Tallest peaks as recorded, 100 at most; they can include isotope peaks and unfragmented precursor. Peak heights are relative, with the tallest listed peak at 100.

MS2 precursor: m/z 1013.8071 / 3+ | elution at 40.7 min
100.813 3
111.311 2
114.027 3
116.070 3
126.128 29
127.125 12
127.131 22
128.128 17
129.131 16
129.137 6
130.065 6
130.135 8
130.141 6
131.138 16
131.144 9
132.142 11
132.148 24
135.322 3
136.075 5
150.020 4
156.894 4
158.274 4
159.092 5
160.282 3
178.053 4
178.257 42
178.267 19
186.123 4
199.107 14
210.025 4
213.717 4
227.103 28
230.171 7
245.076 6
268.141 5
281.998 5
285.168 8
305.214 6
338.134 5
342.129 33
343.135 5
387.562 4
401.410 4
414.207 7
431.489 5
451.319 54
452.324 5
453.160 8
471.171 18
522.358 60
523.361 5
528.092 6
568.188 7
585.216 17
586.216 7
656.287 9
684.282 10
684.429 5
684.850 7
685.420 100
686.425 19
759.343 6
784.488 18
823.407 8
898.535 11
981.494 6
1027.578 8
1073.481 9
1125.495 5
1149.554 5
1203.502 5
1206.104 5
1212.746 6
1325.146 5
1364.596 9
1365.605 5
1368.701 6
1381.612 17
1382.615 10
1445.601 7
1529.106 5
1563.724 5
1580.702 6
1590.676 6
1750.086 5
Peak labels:
ion	m/z
y1 +K[TMTpro]	451.319
y2 +A	522.358
y3 +Y	685.420
y4 +V	784.488
y5 +N	898.535
y6 +E	1027.578
y9 +PED	1368.701
y9(2+)	684.850
b2 +QR	285.168
b3 +E	414.207
b6 +PTM[Oxidation]	759.343
b8 +QW	1073.481
b11 +QED	1445.601
b2-17	268.141
b7-64	823.407
b11-64	1381.612
int(PT)	199.107
int(EP)	227.103
int(ED)	245.076
int(EDP)	342.129
int(EDPE)	471.171
int(PEDEN)	585.216
int(PEDENV)	684.282
imm Y	136.075
imm W	159.092
tag ion	305.214
tag reporter	126.128
tag reporter	127.125
tag reporter	127.131
tag reporter	128.128
tag reporter	129.131
tag reporter	129.137
tag reporter	130.135
tag reporter	130.141
tag reporter	131.138
tag reporter	131.144
tag reporter	132.142
tag reporter	132.148
int(EDP) 13C	343.135
y1 13C	452.324
y2 13C	523.361
int(PEDEN) 13C	586.216
y3 13C	686.425
b11-64 13C	1382.615
Putative IDs: {"QREPTM[Oxidation]QWQEDPEPEDENVYAK[TMTpro]": "90%", "QREP[Oxidation]TMQWQEDPEPEDENVYAK[TMTpro]": "10%"}
The peaks do not settle the modification site.
Modifications: oxidation on M6 and a TMTpro tag on K22
Theoretical neutral mass: 3038.3888 Da
Precursor mass error: +3.5 ppm
Backbone bonds with an ion: 12 of 21
Protein match: NADH dehydrogenase [ubiquinone] 1 beta subcomplex subunit 11, mitochondrial (Ndufb11, O09111)
Location: 46-67
Species: Mus musculus
Precursor neutral mass: 3038.399 Da

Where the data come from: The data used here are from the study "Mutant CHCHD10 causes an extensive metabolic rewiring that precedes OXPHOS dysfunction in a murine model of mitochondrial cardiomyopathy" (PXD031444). The origin of the sample is Mus musculus. Experimental condition: material: heart. For digestion, trypsin was used. The measurements used Orbitrap Fusion Lumos as the mass spectrometer and HCD for fragmentation.